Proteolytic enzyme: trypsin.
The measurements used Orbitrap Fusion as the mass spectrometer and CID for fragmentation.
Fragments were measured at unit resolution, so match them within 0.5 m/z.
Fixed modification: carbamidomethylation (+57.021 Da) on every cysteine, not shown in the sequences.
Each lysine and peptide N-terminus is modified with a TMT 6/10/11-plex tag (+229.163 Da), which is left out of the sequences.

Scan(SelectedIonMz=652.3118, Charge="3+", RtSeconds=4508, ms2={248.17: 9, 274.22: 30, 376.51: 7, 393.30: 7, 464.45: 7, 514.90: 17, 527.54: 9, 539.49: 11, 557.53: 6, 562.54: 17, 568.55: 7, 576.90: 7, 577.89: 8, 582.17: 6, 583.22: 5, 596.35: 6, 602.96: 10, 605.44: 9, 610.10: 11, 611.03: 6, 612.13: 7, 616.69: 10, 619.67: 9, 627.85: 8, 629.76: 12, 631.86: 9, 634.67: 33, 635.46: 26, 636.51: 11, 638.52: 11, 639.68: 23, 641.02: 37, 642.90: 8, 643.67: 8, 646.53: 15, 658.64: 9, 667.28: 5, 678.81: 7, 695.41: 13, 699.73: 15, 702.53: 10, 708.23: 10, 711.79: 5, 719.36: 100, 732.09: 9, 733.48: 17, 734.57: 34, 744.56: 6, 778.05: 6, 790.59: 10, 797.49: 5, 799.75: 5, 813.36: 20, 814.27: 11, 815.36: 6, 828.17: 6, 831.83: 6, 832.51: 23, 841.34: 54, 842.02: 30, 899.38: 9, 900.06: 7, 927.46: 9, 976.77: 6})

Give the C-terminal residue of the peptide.
R = arginine.

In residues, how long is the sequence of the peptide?
Its length is 14 residues.

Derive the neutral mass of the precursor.
A neutral mass of 1953.914 Da follows from (m/z − 1.00728) × 3.

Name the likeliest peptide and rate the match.
1. QMEDGHTLFDYDVR (99%)

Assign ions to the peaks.
274.22 y2, 514.90 y8++ or b7++, 562.54 b8-H2O++, 612.13 y10++, 646.53 precursor-H2O+++, 667.28 y5, 702.53 b10++, 733.48 b4, 790.59 y13-H2O++ or b5, 832.51 b12-H2O++, 841.34 b12++, 927.46 b6 or y7